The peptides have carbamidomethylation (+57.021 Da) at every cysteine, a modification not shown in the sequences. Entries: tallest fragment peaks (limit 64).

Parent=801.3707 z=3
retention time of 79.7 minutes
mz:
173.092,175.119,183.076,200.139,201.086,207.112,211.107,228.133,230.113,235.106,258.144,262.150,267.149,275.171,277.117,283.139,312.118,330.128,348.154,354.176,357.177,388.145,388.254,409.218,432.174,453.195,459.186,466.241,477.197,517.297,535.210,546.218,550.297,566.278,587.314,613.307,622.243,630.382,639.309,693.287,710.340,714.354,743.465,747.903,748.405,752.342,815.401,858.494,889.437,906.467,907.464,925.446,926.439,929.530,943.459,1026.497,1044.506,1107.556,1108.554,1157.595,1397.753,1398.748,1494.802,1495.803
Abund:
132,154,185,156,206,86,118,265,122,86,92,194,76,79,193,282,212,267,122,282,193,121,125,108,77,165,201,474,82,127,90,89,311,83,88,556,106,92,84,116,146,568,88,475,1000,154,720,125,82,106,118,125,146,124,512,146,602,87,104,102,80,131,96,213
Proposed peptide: EAEFFSFGTNDLTQTTFGFSR - 99%
Chemical formula: C109H152N26O36
Explained intensity: 52%
Bond coverage: 13 of 20
Peak annotations: 175.12 -> y1 | 262.15 -> y2 | 409.22 -> y3 | 466.24 -> y4 | 613.31 -> y5 | 714.35 -> y6 | 815.40 -> y7 | 943.46 -> y8 | 1044.51 -> y9 | 1157.60 -> y10 | 201.09 -> b2 | 330.13 -> b3 | 477.20 -> b4 | 925.45 -> y8-H2O | 926.44 -> y8-NH3 | 1026.50 -> y9-H2O | 183.08 -> b2-H2O | 312.12 -> b3-H2O | 459.19 -> b4-H2O | 693.29 -> b6-H2O | 173.09 -> a2 | 207.11 -> internal FS-CO | 230.11 -> internal TQ | 235.11 -> internal FS | 277.12 -> internal EF | 348.15 -> internal AEF | 388.15 -> internal GTND
Likely co-fragmented peptide: NLEPGQAPVPPEELADLLELQK [z=3] - 228.13 -> b2 | 275.17 -> y2 | 357.18 -> b3 | 388.25 -> y3 | 517.30 -> y4 | 630.38 -> y5 | 639.31 -> b6 | 710.34 -> b7 | 743.47 -> y6 | 858.49 -> y7 | 906.47 -> b9 | 929.53 -> y8 | 1397.75 -> y12 | 1494.80 -> y13

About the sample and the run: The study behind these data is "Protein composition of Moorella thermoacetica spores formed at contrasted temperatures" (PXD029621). Organism: Moorella thermoacetica ATCC 39073. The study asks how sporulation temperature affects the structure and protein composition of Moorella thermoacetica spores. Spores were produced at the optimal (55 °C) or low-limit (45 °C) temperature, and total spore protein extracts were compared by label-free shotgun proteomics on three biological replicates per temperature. Spores lysed by bead beating, proteins given a short SDS-PAGE migration and in-gel trypsin digestion; nanoLC C18 75-min gradient on a Q Exactive Plus, data-dependent HCD, label-free spectral counting. Conditions of this sample: strain: ATCC 39073; material: spores; treatment: sporulation at 55 °C; medium: meat liver agar; extract: total spore protein extract. For digestion, trypsin was used. Instrument used: Exactive Plus. Fragmentation used: HCD.